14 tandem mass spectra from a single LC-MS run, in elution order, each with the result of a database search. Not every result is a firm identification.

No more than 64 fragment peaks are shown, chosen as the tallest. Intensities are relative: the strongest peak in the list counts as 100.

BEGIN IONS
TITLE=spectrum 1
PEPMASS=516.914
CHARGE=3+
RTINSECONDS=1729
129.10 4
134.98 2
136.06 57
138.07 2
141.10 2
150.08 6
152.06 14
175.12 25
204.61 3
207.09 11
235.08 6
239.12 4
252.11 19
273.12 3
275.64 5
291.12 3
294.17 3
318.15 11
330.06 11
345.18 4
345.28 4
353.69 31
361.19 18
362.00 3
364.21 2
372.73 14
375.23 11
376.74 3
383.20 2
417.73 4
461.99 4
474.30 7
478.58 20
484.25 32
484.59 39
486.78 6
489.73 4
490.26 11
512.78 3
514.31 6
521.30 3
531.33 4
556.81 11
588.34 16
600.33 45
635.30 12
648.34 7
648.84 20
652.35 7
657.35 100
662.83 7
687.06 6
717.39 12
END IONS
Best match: RHNS[Phospho]ASVENVSLR - 0.55 or RHNSAS[Phospho]VENVSLR - 0.45
The peaks do not settle the modification site.
Protein: Insulin receptor substrate 2 (IRS2, Q9Y4H2)
Annotation, taking the likeliest candidate: y1 175.12, b3^2 204.61, b4-98^2 239.12, b2 294.17, b6-98^2 318.15, y3 375.23, y4 474.30, precursor-98^3 484.25, precursor-98^3+i 484.59, y5 588.34, b6-98 635.30, y6 717.39

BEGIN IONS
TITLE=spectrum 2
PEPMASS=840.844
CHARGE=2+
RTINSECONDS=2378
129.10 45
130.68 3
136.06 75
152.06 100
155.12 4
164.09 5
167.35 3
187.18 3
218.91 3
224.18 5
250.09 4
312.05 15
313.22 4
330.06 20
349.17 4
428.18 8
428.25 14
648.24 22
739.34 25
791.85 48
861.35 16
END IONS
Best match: KLADMYGGVDS[Phospho]DKDS - 0.85 or another sequence or form - 0.15
Formula: C66H106N17O30PS; Theoretical neutral mass: 1679.6750 Da; Protein: Cadherin-6 (CDH6, P55285)
Annotation: b2-18 224.18, b3 313.22, y3 349.17, b4 428.25, y6-98 648.24, b14-98^2 739.34, precursor-98^2 791.85, y9-98 861.35

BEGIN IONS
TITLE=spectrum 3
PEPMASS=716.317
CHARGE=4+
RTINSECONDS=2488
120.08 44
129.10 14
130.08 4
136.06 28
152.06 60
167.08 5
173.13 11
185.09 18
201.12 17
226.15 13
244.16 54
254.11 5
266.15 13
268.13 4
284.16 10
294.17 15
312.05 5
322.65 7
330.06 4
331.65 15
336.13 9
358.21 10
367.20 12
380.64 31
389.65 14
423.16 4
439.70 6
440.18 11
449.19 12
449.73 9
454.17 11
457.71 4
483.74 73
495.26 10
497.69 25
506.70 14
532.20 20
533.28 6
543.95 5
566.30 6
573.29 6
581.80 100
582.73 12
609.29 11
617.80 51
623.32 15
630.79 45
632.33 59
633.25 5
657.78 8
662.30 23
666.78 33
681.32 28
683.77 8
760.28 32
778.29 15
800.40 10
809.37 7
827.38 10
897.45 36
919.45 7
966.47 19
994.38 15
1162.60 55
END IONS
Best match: RHS[Phospho]SETFSSTTTVTPVS[Phospho]PSFAHNPK - 0.55 or RHSS[Phospho]ETFSSTTTVTPVS[Phospho]PSFAHNPK - 0.40
The peaks do not settle the modification site.
Protein: Insulin receptor substrate 2 (IRS2, Q9Y4H2)
Annotation, taking the likeliest candidate: imm. F 120.08, y1-18 129.10, y1-17 130.08, internal PS-18 167.08, internal TV-28 173.13, internal PS 185.09, internal TV 201.12, y2-18 226.15, y2 244.16, b2 294.17, y3 358.21, b6-18^2 380.64, b6^2 389.65, b7-18^2 454.17, b8-98^2 457.71, y9-98^2 483.74, y4 495.26, b8-18^2 497.69, b8^2 506.70, y10-98^2 533.28, y5 566.30, y11-98^2 581.80, y11^2 630.79, y12-98^2 632.33, y12^2 681.32, b6-18 760.28, b6 778.29, y7 800.40, b7-98 827.38, y8 897.45, y9-98 966.47, b8-18 994.38, y11-98 1162.60

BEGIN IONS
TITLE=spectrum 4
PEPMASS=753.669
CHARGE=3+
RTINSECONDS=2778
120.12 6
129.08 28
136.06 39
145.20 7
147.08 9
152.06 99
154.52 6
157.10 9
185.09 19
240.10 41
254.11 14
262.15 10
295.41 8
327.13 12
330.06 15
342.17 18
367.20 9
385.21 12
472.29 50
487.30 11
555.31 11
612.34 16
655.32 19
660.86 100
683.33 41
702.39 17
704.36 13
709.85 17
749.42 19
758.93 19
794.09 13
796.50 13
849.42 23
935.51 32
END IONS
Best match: EQSSDLT[Phospho]PSGDVS[Phospho]PVKPLSR - 0.50 or EQS[Phospho]SDLTPSGDVS[Phospho]PVKPLSR - 0.15 or EQSS[Phospho]DLTPSGDVS[Phospho]PVKPLSR - 0.10 or EQSSDLT[Phospho]PS[Phospho]GDVSPVKPLSR - 0.05 or another sequence or form - 0.20
The peaks do not settle the modification site.
Protein: Microprocessor complex subunit DGCR8 (DGCR8, Q8WYQ5)
Annotation, taking the likeliest candidate: b2-18 240.10, y2 262.15, b3-18 327.13, y4 472.29, y12-98^2 612.34, y13-98^2 660.86, y13^2 709.85, y7 796.50

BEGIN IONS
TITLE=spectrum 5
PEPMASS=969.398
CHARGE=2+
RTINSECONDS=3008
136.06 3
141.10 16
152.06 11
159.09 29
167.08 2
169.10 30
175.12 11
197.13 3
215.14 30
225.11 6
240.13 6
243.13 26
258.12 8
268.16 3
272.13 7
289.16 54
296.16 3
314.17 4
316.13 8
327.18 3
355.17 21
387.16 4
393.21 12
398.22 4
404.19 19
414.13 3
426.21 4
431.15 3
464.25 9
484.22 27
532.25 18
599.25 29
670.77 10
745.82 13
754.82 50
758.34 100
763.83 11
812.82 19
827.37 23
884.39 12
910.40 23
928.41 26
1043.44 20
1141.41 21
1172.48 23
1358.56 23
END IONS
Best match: ELAPAWEDTS[Phospho]PEQDNR - 0.98
Formula: C78H117N22O34P; Theoretical neutral mass: 1936.7840 Da; Protein: Microtubule-associated protein 1A (MAP1A, P78559)
Annotation: internal AP-28 141.10, imm. W 159.09, internal AP 169.10, y1 175.12, a2 215.14, internal APA 240.13, b2 243.13, internal AW 258.12, y2-17 272.13, y2 289.16, b3-18 296.16, b3 314.17, internal WE 316.13, internal PAW 355.17, y3-17 387.16, b4-18 393.21, y3 404.19, internal APAW 426.21, internal WED 431.15, b5-18 464.25, internal PAWE 484.22, y4 532.25, internal PAWED 599.25, y6 758.34, y13-98^2 763.83, y13^2 812.82, y7-98 827.37, y8-98 928.41, y9-98 1043.44, y9 1141.41, y10-98 1172.48, y11-98 1358.56

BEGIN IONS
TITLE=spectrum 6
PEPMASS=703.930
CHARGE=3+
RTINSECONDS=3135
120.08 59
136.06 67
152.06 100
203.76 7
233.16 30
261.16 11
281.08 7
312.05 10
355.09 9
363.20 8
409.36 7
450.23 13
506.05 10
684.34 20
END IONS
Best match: IFFDT[Phospho]DDDDDM[Oxidation]PHSTSR - 0.90
Formula: C84H121N22O38PS; Theoretical neutral mass: 2108.7670 Da; Protein: E3 ubiquitin-protein ligase Praja-1 (PJA1, Q8NG27)
Annotation: imm. F 120.08, a2 233.16, b2 261.16, y3 363.20, y4 450.23, y6 684.34

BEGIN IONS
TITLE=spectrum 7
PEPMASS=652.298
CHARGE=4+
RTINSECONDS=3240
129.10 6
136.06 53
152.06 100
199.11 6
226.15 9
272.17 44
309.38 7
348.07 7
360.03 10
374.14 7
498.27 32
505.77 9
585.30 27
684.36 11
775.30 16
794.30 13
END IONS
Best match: KPS[Phospho]PSES[Phospho]PEPWKPFPAVSPEPR - 0.65 or KPS[Phospho]PS[Phospho]ESPEPWKPFPAVSPEPR - 0.15 or KPSPS[Phospho]ES[Phospho]PEPWKPFPAVSPEPR - 0.10
The peaks do not settle the modification site.
Protein: Chromosome alignment-maintaining phosphoprotein 1 (CHAMP1, Q96JM3)
Annotation, taking the likeliest candidate: b2 226.15, y2 272.17, y4 498.27, y5 585.30, y6 684.36, b7-98 775.30

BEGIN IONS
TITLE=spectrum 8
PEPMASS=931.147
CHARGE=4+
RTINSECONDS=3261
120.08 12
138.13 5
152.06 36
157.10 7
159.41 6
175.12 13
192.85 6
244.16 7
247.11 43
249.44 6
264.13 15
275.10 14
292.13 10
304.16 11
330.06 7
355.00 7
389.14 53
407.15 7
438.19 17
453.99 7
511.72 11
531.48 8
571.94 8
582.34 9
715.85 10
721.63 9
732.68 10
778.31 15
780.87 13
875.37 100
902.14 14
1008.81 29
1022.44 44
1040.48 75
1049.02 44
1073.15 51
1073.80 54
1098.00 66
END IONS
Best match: QYDPPAESQQSES[Phospho]PPRRDS[Phospho]LASLFPSEEEER - 0.30 or QYDPPAESQQSES[Phospho]PPRRDSLAS[Phospho]LFPSEEEER - 0.20 or QYDPPAES[Phospho]QQSESPPRRDS[Phospho]LASLFPSEEEER - 0.10 or QYDPPAESQQS[Phospho]ESPPRRDS[Phospho]LASLFPSEEEER - 0.10 or another sequence or form - 0.30
The peaks do not settle the modification site.
Annotation, taking the likeliest candidate: imm. F 120.08, y1 175.12, a2 264.13, b2-17 275.10, b2 292.13, y2 304.16, b3-18 389.14, b3 407.15, y7^2 438.19, y8^2 511.72, y6 778.31, y7 875.37, y8 1022.44, y17-18^2 1040.48, y18-98^2 1049.02, y18^2 1098.00

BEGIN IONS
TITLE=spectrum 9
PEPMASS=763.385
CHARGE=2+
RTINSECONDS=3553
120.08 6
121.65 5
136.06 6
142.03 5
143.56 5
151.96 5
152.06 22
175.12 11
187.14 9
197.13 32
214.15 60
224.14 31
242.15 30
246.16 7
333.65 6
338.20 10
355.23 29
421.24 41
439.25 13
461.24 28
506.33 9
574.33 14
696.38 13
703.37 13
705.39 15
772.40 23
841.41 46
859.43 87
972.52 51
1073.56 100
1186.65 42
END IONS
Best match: QLLTLSS[Phospho]ELSQAR - 0.85 or QLLTLS[Phospho]SELSQAR - 0.10
The peaks do not settle the modification site.
Formula: C61H109N18O25P; Theoretical neutral mass: 1524.7549 Da; Protein: Ezrin (EZR, P15311)
Annotation, taking the likeliest candidate: y1 175.12, a2 214.15, b2-18 224.14, b2 242.15, y2 246.16, b3-17 338.20, b3 355.23, b4-17 439.25, y4 461.24, y5 574.33, y6 703.37, y8-98 859.43, y9-98 972.52, y10-98 1073.56, y11-98 1186.65

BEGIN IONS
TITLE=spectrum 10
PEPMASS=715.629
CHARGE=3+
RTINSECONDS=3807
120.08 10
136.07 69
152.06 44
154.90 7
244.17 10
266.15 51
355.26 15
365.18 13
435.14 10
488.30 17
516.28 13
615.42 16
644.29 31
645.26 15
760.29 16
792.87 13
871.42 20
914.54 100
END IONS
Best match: QRS[Phospho]PLSDYMNLDFSS[Phospho]PK - 0.35 or QRS[Phospho]PLSDYMNLDFS[Phospho]SPK - 0.10 or QRSPLS[Phospho]DYMNLDFSS[Phospho]PK - 0.05 or another sequence or form - 0.50
The peaks do not settle the modification site.
Annotation, taking the likeliest candidate: imm. F 120.08, imm. Y 136.07, y2 244.17, b3-17 435.14, b5-18 644.29, y5 645.26, y6 760.29

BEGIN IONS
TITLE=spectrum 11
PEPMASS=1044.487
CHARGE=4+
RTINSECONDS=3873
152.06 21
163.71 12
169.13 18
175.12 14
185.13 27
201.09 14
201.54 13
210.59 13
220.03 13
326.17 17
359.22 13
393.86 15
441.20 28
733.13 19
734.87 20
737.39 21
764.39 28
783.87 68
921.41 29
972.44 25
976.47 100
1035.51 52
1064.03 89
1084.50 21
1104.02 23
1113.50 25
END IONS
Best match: LAEAPSPAPTPS[Phospho]PTPVEDLGPQTSTSPGRLS[Phospho]PDFAEELR - 0.25 or LAEAPSPAPTPSPT[Phospho]PVEDLGPQTSTSPGRLS[Phospho]PDFAEELR - 0.15 or LAEAPSPAPT[Phospho]PSPTPVEDLGPQTSTSPGRLS[Phospho]PDFAEELR - 0.10 or LAEAPS[Phospho]PAPTPSPTPVEDLGPQTSTSPGRLS[Phospho]PDFAEELR - 0.10 or another sequence or form - 0.40
The peaks do not settle the modification site.
Annotation, taking the likeliest candidate: y1 175.12, b2 185.13, internal AE 201.09, internal PVE 326.17, internal PVED 441.20, y13-98^2 734.87, b8 737.39, y6 764.39, y13^2 783.87, y8 976.47, y19-98^2 1035.51, y20-98^2 1064.03, y19^2 1084.50, y20-18^2 1104.02

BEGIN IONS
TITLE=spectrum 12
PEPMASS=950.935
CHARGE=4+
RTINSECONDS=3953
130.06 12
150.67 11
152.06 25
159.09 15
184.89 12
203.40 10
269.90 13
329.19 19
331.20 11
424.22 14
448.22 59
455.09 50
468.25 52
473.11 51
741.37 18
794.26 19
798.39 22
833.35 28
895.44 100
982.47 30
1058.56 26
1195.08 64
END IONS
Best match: RES[Phospho]LPTS[Phospho]PPWTPGASRPPSSLDGWVSPGPWEPGR - 0.45 or RES[Phospho]LPT[Phospho]SPPWTPGASRPPSSLDGWVSPGPWEPGR - 0.05 or another sequence or form - 0.50
The peaks do not settle the modification site.
Annotation, taking the likeliest candidate: imm. W 159.09, y3 329.19, y8^2 448.22, b4-98 468.25, y6 741.37, y7 798.39, b7-98 833.35, y8 895.44, y9 982.47, y23^2 1195.08

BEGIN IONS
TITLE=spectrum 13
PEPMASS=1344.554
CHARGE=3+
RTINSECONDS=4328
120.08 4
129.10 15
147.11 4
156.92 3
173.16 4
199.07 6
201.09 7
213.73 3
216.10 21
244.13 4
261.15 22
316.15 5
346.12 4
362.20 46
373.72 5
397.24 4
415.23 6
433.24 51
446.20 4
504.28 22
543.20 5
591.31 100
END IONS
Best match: SQSEESASAFSADDLMSIDLAEQMANDS[Phospho]DDSISAATNK - 0.15 or SQS[Phospho]EESASAFSADDLMSIDLAEQMANDSDDSISAATNK - 0.10 or SQSEESAS[Phospho]AFSADDLMSIDLAEQMANDSDDSISAATNK - 0.05 or SQSEESASAFSADDLMSIDLAEQMANDSDDS[Phospho]ISAATNK - 0.05 or another sequence or form - 0.65
The peaks do not settle the modification site.
Annotation, taking the likeliest candidate: imm. F 120.08, y1-18 129.10, y1 147.11, b2-17 199.07, internal AE 201.09, b2 216.10, y2-17 244.13, y2 261.15, internal SID 316.15, internal SEE 346.12, y3 362.20, y4-18 415.23, y4 433.24, y5 504.28, b5-18 543.20, y6 591.31

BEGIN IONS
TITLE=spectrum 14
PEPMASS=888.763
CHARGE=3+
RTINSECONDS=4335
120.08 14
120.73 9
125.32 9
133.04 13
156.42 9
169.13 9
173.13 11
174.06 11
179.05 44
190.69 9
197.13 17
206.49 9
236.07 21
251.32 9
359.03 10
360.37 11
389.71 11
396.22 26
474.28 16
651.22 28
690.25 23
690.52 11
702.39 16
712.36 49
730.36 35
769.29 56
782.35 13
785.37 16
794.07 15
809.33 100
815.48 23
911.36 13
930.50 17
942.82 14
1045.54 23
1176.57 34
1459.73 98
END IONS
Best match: KQSS[Phospho]EGIPVAQPSVMDDIEVWLR - 0.50 or KQS[Phospho]SEGIPVAQPSVMDDIEVWLR - 0.40
The peaks do not settle the modification site.
Protein: TOM1-like protein 2 (TOM1L2, Q6ZVM7)
Annotation, taking the likeliest candidate: b2-18^2 120.08, internal PVAQ 396.22, y3 474.28, y5 702.39, b7-98 712.36, y12^2 730.36, y6 815.48, y7 930.50, y8 1045.54, y9 1176.57, y12 1459.73

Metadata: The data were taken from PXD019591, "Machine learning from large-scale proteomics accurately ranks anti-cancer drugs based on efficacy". In terms of species, the sample is from Homo sapiens. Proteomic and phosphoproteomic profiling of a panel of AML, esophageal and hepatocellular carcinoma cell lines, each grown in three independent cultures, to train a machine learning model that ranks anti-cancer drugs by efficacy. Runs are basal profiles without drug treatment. The sample: material: cancer cell line. The protease here was trypsin. These spectra were measured on Q Exactive Plus.